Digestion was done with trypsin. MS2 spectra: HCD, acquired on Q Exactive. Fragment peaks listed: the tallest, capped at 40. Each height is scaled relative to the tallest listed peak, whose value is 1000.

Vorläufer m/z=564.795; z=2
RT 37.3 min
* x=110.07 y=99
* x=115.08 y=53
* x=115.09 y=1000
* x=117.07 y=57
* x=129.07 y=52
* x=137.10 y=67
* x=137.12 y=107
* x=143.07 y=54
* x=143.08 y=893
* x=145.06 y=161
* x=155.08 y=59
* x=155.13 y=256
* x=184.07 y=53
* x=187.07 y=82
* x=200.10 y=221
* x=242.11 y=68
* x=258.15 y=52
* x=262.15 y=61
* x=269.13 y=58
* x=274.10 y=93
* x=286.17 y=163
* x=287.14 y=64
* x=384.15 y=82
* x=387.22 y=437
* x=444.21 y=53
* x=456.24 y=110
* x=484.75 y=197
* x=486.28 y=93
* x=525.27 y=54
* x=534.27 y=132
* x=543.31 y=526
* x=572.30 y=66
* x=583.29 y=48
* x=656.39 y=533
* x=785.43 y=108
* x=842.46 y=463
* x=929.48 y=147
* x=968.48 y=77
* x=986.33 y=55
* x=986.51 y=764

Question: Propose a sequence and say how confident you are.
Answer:
1. AAGSGELGVTMK(+8.01) - 99%

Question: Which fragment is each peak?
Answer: a2 (115.09); int(GS-CO) (117.07); int(AG) (129.07); y1-H2O (137.12); b2 (143.08); int(GS) (145.06); y1 (155.13); int(GE) (187.07); b3 (200.10); int(GVT) (258.15); b4-H2O (269.13); int(SGE) (274.10); y2 (286.17); b4 (287.14); y3 (387.22); y9-H2O²⁺ (456.24); y10-H2O²⁺ (484.75); y4 (486.28); y5 (543.31); y6 (656.39); y7 (785.43); y8 (842.46); y9 (929.48); y10 (986.51)

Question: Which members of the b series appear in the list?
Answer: b2, b3 and b4.

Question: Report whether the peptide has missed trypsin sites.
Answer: None.

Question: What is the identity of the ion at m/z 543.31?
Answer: It is y5 at m/z 543.31: the last 5 residues (GVTMK), charge 1+.